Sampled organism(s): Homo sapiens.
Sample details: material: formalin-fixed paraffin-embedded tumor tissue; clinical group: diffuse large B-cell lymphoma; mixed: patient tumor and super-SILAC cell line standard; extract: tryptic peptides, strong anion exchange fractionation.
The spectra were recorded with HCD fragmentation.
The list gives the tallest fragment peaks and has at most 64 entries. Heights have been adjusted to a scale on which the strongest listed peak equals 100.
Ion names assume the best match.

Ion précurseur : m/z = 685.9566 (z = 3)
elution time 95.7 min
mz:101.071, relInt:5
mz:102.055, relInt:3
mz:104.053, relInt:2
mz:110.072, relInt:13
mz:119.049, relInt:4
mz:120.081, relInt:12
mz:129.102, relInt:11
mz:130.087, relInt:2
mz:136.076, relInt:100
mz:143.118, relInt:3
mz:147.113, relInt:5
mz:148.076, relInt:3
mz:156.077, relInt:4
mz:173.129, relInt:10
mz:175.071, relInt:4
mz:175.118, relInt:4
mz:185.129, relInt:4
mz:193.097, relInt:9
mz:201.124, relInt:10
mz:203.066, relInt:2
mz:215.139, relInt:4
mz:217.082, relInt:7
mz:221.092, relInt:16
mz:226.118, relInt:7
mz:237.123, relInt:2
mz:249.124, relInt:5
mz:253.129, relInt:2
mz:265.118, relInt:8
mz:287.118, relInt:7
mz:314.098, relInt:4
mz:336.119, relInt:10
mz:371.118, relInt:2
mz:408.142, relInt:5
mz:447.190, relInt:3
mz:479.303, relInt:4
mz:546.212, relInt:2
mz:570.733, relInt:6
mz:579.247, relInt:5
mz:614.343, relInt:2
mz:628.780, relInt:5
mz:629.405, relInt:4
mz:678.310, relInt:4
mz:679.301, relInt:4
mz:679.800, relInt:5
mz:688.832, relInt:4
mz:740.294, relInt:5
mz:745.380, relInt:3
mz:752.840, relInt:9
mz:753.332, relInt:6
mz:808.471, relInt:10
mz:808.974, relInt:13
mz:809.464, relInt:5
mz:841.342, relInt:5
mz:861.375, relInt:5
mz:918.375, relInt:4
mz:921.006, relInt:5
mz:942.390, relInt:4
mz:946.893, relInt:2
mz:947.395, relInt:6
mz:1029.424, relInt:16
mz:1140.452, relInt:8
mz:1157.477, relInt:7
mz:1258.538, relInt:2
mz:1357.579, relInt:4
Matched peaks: imm Q (101.071) | imm E (102.055) | imm M (104.053) | imm H (110.072) | imm F (120.081) | imm Y (136.076) | internal-TV-CO (173.129) | internal-DS-CO (175.071) | a2 (193.097) | internal-TV (201.124) | internal-DS (203.066) | internal-SE (217.082) | b2 (221.092) | internal-FT (249.124) | y2 (287.118) | b3 (336.119) | y4 (546.212) | y10-NH3(2+) (570.733) | y10(2+) (579.247) | y11(2+) (628.780) | y12(2+) (679.301) | y12(2+) 13C (679.800) | y6 (740.294) | y13(2+) (752.840) | y7 (841.342) | y16(2+) (918.375) | y8 (942.390) | y17(2+) (946.893) | y9 (1029.424) | y10-NH3 (1140.452) | y10 (1157.477) | y12 (1357.579)
Top hit: YGDSEFTVQSTTGHC(cam)VHM 99%
Calculated mass: 2054.8462 Da
Precursor mass error: +0.8 ppm
Bond coverage: 13 of 17
Protein: Heterogeneous nuclear ribonucleoprotein F (HNRNPF, P52597)
Protein's organism: Homo sapiens
Measured neutral mass: 2054.848 Da
Stretches of unproven order: S4-E5, G13-H14, C15-V16, H17-M18